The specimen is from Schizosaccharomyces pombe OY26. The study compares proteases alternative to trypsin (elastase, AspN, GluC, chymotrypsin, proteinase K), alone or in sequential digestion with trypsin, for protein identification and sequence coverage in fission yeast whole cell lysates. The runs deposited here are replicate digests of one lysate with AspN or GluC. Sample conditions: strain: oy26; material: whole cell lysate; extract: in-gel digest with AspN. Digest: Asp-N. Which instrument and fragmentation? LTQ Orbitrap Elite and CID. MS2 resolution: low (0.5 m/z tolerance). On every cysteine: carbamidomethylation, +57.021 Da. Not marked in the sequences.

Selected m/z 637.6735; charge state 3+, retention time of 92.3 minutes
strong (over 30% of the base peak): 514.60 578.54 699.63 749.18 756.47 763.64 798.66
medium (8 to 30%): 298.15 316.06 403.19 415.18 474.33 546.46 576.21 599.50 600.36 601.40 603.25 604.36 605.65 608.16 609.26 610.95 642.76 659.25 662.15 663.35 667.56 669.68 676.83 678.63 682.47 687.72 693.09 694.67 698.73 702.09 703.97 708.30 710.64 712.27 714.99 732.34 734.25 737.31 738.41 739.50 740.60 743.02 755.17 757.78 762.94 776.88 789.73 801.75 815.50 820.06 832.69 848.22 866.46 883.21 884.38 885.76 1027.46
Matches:
1. DTVVVIEGAPVVEEAKQQ - 99%
Molecular formula: C83H139N21O30; Theoretical neutral mass: 1909.9997 Da; Matched intensity: 49%; Backbone bonds with an ion: 12 of 17; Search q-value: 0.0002; Taxon: Schizosaccharomyces pombe; Residues whose order the peaks leave open: D1-T2, G8-A9, P10-V12, K16-Q17
Assignments:
298.15 b3-H2O
316.06 b3
403.19 y3
415.18 b4
474.33 y4
514.60 y9^2+
578.54 y11^2+
603.25 y5
642.76 y12^2+
699.63 y13^2+
732.34 y6
738.41 b7-H2O
749.18 y14^2+
755.17 b15^2+
756.47 b7
798.66 y15^2+
848.22 y16^2+
883.21 b17^2+
1027.46 y9